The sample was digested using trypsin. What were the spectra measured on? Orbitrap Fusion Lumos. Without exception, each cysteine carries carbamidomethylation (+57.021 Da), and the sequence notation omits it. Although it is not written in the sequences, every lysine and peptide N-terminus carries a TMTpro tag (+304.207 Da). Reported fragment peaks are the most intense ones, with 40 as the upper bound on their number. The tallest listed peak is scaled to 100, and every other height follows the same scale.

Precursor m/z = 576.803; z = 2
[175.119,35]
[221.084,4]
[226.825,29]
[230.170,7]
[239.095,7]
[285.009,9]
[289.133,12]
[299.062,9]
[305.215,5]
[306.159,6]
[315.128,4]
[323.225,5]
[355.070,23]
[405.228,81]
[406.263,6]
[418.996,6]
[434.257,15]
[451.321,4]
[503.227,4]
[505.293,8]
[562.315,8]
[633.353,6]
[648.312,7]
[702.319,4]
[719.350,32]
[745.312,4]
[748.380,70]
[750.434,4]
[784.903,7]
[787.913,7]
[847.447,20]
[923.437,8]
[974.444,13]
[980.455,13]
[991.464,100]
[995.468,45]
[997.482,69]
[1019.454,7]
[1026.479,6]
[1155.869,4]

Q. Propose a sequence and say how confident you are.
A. {"EAGADVMR": "confident, 99%"}

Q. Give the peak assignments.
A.
405.228  y3
748.380  b5
175.119  y1
719.350  y7
847.447  b6
434.257  b1
289.133  y2-NH3
505.293  b2
562.315  b3
648.312  y6
306.159  y2
406.263  a1
633.353  b4
305.215  tag ion
503.227  y4-NH3
702.319  y7-NH3
315.128  int AGAD

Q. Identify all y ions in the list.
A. y1, y2, y3, y6 and y7.

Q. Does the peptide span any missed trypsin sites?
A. Missed cleavages: none.